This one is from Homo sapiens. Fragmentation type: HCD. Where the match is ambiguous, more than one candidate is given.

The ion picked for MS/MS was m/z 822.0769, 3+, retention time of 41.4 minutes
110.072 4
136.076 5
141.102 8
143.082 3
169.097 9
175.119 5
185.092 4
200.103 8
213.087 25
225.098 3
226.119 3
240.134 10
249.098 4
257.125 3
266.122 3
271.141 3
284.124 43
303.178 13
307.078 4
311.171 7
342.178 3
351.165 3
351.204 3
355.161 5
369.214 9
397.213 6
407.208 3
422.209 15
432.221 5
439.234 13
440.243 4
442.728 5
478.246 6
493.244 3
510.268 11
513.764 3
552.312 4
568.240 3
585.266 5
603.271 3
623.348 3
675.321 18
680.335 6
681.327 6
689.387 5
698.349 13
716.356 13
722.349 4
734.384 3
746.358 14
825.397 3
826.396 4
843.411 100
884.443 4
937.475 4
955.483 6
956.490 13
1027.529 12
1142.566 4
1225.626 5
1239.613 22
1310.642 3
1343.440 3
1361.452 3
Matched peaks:
175.119 y1 +R
303.178 y2 +Q
432.221 y3 +E
675.321 y5 +GW
746.358 y6 +A
843.411 y7 +P
422.209 y7(2+)
956.490 y8 +L
1027.529 y9 +A
1142.566 y10 +D
1239.613 y11 +P
1310.642 y12 +A
603.271 b6
716.356 b7 +L
884.443 b9 +PA
955.483 b10 +A
1225.626 b13 +AQA
825.397 y7-H2O
585.266 b6-H2O
698.349 b7-H2O
937.475 b10-H2O
141.102 internal-PA-CO
143.082 internal-AA
169.097 internal-PA
185.092 internal-PD-CO
200.103 internal-AQ
213.087 internal-PD
226.119 internal-PAG
240.134 internal-PAA
257.125 internal-QQ
271.141 internal-AAQ
284.124 internal-APD
311.171 internal-PAAA
342.178 internal-AAAQ
355.161 internal-APDA
510.268 internal-PAAAQA
Candidate sequences:
- TSGTQQLPAAAQAPDALPAGWEQR: firm
Modifications: none; Molecular formula: C106H166N32O36; Theoretical neutral mass: 2463.2142 Da; Precursor error: -2.2 ppm; Bond coverage: 15 of 23; Protein's organism: Homo sapiens; Observed mass: 2463.209 Da